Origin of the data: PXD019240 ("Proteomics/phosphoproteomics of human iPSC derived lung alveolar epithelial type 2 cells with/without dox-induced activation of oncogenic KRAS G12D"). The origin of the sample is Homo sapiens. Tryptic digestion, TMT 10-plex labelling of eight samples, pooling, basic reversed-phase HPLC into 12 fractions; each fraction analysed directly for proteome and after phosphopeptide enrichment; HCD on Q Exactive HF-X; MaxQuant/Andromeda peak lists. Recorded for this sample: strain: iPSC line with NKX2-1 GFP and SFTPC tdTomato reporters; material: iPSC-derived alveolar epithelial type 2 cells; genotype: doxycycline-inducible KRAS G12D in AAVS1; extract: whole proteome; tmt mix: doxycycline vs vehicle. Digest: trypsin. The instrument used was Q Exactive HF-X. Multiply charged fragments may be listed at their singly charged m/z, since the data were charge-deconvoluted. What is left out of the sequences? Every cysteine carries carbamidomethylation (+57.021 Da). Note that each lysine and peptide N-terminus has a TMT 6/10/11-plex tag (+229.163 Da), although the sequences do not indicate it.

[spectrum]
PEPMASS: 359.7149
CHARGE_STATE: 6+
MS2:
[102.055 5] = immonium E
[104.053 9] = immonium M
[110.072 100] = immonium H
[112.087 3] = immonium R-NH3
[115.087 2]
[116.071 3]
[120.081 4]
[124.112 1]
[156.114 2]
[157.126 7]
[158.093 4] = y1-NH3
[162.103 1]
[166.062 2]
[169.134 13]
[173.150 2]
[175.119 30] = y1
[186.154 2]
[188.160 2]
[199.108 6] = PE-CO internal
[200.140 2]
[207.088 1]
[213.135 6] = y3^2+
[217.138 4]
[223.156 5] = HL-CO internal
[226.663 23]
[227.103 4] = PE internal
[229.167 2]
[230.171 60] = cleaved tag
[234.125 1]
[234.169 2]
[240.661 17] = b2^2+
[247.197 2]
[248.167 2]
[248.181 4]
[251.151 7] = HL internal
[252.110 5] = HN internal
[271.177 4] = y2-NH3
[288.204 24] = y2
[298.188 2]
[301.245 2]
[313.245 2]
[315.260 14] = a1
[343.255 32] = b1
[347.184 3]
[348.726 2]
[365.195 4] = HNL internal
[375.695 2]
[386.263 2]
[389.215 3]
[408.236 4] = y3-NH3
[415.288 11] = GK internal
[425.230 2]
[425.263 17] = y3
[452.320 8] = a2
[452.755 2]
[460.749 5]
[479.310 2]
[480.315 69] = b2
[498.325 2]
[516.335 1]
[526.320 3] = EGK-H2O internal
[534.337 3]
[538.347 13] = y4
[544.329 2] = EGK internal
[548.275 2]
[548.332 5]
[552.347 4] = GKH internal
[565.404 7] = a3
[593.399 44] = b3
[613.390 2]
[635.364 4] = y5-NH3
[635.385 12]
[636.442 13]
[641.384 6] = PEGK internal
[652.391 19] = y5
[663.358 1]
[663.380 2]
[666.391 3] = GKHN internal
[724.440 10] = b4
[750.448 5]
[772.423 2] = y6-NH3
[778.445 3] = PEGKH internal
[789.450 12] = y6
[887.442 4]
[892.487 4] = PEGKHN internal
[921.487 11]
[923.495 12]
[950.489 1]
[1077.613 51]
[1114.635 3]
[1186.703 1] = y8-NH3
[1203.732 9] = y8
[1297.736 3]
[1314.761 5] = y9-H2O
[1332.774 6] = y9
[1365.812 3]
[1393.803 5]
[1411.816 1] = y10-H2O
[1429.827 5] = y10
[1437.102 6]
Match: LHLMPEGKHNLHLR
Certainty: 0.99
Modifications: only the fixed ones
Calculated monoisotopic mass: 2152.2457 Da
From protein: Serine hydrolase BPHL (BPHL, Q86WA6)
Residues: 264-277
Organism: Homo sapiens
Precursor neutral mass: 2152.246 Da